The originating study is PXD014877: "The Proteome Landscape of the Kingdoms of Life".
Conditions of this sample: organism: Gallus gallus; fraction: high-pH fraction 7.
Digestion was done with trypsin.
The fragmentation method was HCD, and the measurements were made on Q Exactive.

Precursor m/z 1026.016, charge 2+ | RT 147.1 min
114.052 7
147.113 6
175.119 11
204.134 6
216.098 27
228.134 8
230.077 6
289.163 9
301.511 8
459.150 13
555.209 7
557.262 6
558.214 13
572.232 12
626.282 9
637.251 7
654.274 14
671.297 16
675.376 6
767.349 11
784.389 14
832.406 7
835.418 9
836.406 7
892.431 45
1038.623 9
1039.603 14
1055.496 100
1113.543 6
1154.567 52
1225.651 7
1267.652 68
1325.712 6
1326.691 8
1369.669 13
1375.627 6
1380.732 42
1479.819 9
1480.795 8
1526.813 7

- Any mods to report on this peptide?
  Yes, namely carbamidomethylation on C12.

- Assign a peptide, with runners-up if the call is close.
    INDNDVILVYGC[Carbamidomethyl]SSLVNR | 0.99

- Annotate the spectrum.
  y9 (1055.50), y11 (1267.65), y10 (1154.57), y8 (892.43), y12 (1380.73), b6 (671.30), b6-NH3 (654.27), b7 (784.39), NDND internal (459.15), b5 (572.23), y1 (175.12), b7-NH3 (767.35), y2 (289.16), y7 (835.42), y13 (1479.82), b2 (228.13), b5-NH3 (555.21), ND internal (230.08), y6 (675.38)

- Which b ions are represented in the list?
  b2, b5, b6 and b7.

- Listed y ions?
  y1, y2, y6, y7, y8, y9, y10, y11, y12 and y13.

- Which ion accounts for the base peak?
  It is y9 at m/z 1055.496: the last 9 residues (YGCSSLVNR), charge 1+.

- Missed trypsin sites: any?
  None were missed.